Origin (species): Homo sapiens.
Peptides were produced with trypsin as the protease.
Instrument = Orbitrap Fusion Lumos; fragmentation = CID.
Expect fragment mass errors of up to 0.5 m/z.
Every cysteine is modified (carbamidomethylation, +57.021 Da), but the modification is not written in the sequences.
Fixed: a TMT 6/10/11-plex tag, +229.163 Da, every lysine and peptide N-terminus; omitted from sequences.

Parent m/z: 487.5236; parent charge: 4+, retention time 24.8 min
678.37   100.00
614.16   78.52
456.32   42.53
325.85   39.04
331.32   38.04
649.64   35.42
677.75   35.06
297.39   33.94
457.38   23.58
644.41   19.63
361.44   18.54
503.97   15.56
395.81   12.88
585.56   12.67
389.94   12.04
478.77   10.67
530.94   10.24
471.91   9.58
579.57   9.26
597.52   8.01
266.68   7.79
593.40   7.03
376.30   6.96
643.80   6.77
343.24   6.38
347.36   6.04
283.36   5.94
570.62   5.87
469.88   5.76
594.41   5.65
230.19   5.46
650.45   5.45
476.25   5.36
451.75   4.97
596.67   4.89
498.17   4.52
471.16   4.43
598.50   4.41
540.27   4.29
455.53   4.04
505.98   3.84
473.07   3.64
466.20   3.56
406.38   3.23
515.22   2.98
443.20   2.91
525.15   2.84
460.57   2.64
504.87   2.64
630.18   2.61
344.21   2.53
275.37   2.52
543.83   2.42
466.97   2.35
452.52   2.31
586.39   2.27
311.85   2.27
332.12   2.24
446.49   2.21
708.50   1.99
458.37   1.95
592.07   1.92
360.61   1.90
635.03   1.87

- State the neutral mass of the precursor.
  In daltons, 1946.065, from (m/z − 1.00728) × 4.

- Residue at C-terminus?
  Lysine, K.

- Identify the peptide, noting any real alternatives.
  IIHGAGYSEEERK
Confidence: confident, 99%

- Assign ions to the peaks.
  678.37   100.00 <n/a>
614.16   78.52 <y8++>
456.32   42.53 <b2>
325.85   39.04 <b4++>
331.32   38.04 <y3++>
649.64   35.42 <y9++>
677.75   35.06 <y10++>
297.39   33.94 <b3++>
457.38   23.58 <n/a>
644.41   19.63 <n/a>
361.44   18.54 <b5++>
503.97   15.56 <y6++>
395.81   12.88 <y4++>
585.56   12.67 <y7++>
389.94   12.04 <b6++>
478.77   10.67 <n/a>
530.94   10.24 <n/a>
471.91   9.58 <n/a>
579.57   9.26 <b9++>
597.52   8.01 <n/a>
266.68   7.79 <n/a>
593.40   7.03 <b3>
376.30   6.96 <y1>
643.80   6.77 <n/a>
343.24   6.38 <b1>
347.36   6.04 <n/a>
283.36   5.94 <n/a>
570.62   5.87 <n/a>
469.88   5.76 <n/a>
594.41   5.65 <n/a>
230.19   5.46 <n/a>
650.45   5.45 <n/a>
476.25   5.36 <n/a>
451.75   4.97 <n/a>
596.67   4.89 <n/a>
498.17   4.52 <n/a>
471.16   4.43 <n/a>
598.50   4.41 <n/a>
540.27   4.29 <n/a>
455.53   4.04 <n/a>
505.98   3.84 <n/a>
473.07   3.64 <n/a>
466.20   3.56 <n/a>
406.38   3.23 <n/a>
515.22   2.98 <n/a>
443.20   2.91 <n/a>
525.15   2.84 <n/a>
460.57   2.64 <n/a>
504.87   2.64 <n/a>
630.18   2.61 <n/a>
344.21   2.53 <n/a>
275.37   2.52 <n/a>
543.83   2.42 <n/a>
466.97   2.35 <n/a>
452.52   2.31 <n/a>
586.39   2.27 <n/a>
311.85   2.27 <n/a>
332.12   2.24 <n/a>
446.49   2.21 <n/a>
708.50   1.99 <n/a>
458.37   1.95 <n/a>
592.07   1.92 <n/a>
360.61   1.90 <n/a>
635.03   1.87 <n/a>

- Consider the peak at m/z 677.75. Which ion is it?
  It is y10++ at m/z 677.75: the last 10 residues (GAGYSEEERK), charge 2+.

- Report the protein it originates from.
  Guanine nucleotide-binding protein subunit alpha-15 (GNA15, P30679), residues 64 to 76.

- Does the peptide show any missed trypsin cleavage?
  missed=1; after R12.